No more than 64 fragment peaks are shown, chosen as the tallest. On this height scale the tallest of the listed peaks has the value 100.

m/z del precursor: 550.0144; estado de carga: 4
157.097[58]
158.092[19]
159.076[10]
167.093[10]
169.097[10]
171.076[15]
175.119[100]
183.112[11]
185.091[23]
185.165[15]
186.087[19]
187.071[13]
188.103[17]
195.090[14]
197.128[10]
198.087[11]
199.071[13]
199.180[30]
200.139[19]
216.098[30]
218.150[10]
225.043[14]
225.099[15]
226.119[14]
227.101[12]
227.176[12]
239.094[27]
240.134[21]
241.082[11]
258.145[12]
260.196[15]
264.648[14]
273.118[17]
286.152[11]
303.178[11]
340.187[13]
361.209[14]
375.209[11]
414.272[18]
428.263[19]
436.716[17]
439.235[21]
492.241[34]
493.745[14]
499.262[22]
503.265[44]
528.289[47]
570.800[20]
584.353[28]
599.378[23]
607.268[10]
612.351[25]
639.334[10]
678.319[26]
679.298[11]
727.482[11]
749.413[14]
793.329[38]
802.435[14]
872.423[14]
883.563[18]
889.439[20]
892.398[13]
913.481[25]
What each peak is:
y1 +R	175.119
y4 +TTD	492.241
y5 +D	607.268
y7 +DA	793.329
y8 +V	892.398
b4	499.262
b5 +I	612.351
b6^2+ +H	375.209
b7^2+ +Q	439.235
b9^2+ +AG	503.265
y1-17	158.092
y2-17	273.118
a5	584.353
First choice: VRDQIHQAGYHVDADTTDR
How sure: almost certain, 99%
Chemical formula: C91H141N31O33; Theoretical neutral mass: 2196.0308 Da; Mass error: -1.1 ppm; Bond coverage: 10 of 18; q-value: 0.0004; Measured neutral mass: 2196.028 Da; Residues the ladder does not order: V1-Q4, A8-G9, Y10-H11, D13-A14, T16-D18

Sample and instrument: Proteins were proteolysed with trypsin. Fragmentation by HCD.